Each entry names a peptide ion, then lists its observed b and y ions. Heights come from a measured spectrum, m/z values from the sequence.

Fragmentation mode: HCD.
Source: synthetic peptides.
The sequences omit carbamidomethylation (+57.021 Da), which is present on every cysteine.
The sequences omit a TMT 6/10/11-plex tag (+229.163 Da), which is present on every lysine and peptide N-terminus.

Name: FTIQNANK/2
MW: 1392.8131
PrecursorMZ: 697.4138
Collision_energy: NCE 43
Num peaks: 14
376.28 509 y1
377.24 929 b1
478.29 999 b2
490.32 330 y2
561.36 250 y3
591.37 290 b3
675.40 250 y4
719.43 250 b4
803.46 140 y5
833.47 170 b5
904.51 70 b6
916.54 60 y6
1017.59 70 y7
1018.55 50 b7

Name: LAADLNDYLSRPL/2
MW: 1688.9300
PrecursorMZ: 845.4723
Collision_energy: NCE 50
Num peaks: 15
229.15 779 y2
343.25 759 b1
385.26 40 y3
414.29 509 b2
472.29 70 y4
485.33 250 b3
585.37 30 y5
600.36 999 b4
713.44 130 b5
748.44 120 y6
827.48 60 b6
863.46 10 y7
942.51 190 b7
977.51 30 y8
1090.59 30 y9

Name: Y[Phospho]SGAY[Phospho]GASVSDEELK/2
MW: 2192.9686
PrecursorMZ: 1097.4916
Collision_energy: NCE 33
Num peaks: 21
376.28 999 y1
473.20 539 b1
489.36 430 y2
560.23 260 b2
617.25 160 b3
618.40 240 y3
688.29 220 b4
747.45 569 y4
862.47 130 y5
931.32 130 b5
949.50 370 y6
988.34 110 b6
1059.38 200 b7
1135.60 180 y8
1206.64 60 y9
1263.66 130 y10
1447.54 140 b11
1506.69 50 y11
1634.75 50 y13
1705.62 50 b13
1721.78 80 y14

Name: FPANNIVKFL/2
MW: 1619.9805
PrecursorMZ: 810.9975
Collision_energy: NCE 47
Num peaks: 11
377.24 999 b1
474.29 80 b2
545.33 100 b3
636.43 210 y3
659.37 140 b4
735.50 100 y4
773.41 220 b5
848.58 30 y5
886.50 50 b6
962.62 20 y6
985.57 20 b7

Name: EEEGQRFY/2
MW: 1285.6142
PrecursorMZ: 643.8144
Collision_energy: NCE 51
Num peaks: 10
182.08 180 y1
329.15 120 y2
359.21 799 b1
485.25 50 y3
488.26 999 b2
617.30 619 b3
670.33 120 y5
674.32 360 b4
799.37 40 y6
802.38 150 b5

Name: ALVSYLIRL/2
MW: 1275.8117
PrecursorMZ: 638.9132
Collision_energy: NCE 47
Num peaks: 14
132.10 20 y1
288.20 160 y2
301.21 649 b1
401.29 120 y3
414.29 579 b2
513.36 539 b3
514.37 90 y4
600.39 999 b4
677.43 20 y5
763.46 420 b5
764.47 170 y6
863.53 140 y7
876.54 130 b6
976.62 60 y8